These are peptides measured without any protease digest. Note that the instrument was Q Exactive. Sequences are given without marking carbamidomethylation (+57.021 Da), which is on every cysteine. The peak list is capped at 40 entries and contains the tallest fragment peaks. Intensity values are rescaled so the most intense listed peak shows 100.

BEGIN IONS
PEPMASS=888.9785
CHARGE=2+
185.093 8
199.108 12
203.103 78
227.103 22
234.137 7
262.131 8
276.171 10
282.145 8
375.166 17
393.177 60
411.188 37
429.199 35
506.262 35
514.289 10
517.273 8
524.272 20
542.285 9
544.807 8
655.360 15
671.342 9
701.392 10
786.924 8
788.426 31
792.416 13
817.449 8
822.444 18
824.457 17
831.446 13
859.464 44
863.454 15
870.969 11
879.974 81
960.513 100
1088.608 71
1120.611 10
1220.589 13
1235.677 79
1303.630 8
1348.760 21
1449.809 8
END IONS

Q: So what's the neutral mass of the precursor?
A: 1775.942 Da, found by subtracting 1.00728 from the m/z and multiplying the difference by 2.

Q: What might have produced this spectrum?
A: EPTTLFKTASALRSSAP (prob. 0.95)

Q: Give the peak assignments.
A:
- 517.27: y5
- 701.39: y7
- 788.43: y8
- 859.46: y9
- 960.51: y10
- 1088.61: y11
- 544.81: y11(2+)
- 1235.68: y12
- 1348.76: y13
- 1449.81: y14
- 824.46: y16(2+)
- 227.10: b2
- 429.20: b4
- 542.29: b5
- 817.45: b7
- 831.45: b16(2+)
- 411.19: b4-H2O
- 524.27: b5-H2O
- 671.34: b6-H2O
- 786.92: b15-H2O(2+)
- 822.44: b16-H2O(2+)
- 199.11: a2
- 514.29: a5
- 879.97: parent-H2O(2+)
- 185.09: int TT-H2O
- 203.10: int TT
- 276.17: int FK

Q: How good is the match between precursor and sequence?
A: The m/z should be 888.9782 in theory, so the error is +0.4 ppm.